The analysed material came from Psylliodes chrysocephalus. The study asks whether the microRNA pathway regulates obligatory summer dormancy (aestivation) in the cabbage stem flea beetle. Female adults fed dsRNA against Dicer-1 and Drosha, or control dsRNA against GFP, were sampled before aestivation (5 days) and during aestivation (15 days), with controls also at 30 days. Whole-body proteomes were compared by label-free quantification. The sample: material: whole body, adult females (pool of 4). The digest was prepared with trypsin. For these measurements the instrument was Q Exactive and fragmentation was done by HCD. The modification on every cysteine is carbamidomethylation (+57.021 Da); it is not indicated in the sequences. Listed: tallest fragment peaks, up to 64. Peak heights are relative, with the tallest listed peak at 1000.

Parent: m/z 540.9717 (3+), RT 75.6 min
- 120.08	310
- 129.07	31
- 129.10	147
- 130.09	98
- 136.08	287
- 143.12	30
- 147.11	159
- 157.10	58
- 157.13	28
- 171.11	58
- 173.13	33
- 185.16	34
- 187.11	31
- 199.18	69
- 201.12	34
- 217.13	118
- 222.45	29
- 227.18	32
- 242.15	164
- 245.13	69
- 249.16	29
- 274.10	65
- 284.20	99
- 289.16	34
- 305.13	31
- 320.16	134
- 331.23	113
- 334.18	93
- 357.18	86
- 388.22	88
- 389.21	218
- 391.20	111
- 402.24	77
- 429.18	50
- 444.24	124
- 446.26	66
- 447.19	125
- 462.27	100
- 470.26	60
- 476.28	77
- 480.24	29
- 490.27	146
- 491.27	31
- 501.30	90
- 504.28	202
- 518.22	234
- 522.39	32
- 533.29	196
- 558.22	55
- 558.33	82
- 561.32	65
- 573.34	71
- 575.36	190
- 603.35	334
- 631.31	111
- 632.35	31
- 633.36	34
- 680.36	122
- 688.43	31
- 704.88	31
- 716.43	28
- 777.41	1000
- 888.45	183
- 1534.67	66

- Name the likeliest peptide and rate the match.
  VGYLGLIQPFSDAIK - 99%

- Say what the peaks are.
  Imm-F at 120.08 | a2 at 129.10 | y1-NH3 at 130.09 | Imm-Y at 136.08 | internal LG-CO at 143.12 | y1 at 147.11 | b2 at 157.10 | internal LG at 171.11 | internal LI-CO at 199.18 | internal PF-CO at 217.13 | internal LI at 227.18 | internal IQ at 242.15 | internal PF at 245.13 | internal SDA at 274.10 | internal LGL at 284.20 | b3 at 320.16 | y3 at 331.23 | internal GYL at 334.18 | y7 2+ at 389.21 | internal GYLG at 391.20 | y8-H2O 2+ at 444.24 | y4 at 446.26 | internal PFSD at 447.19 | a5 at 462.27 | b5 at 490.27 | internal PFSDA at 518.22 | y5 at 533.29 | a6 at 575.36 | b6 at 603.35 | internal PFSDAI at 631.31 | y6 at 680.36 | b7 at 716.43 | y7 at 777.41 | y8-NH3 at 888.45

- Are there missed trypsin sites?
  None.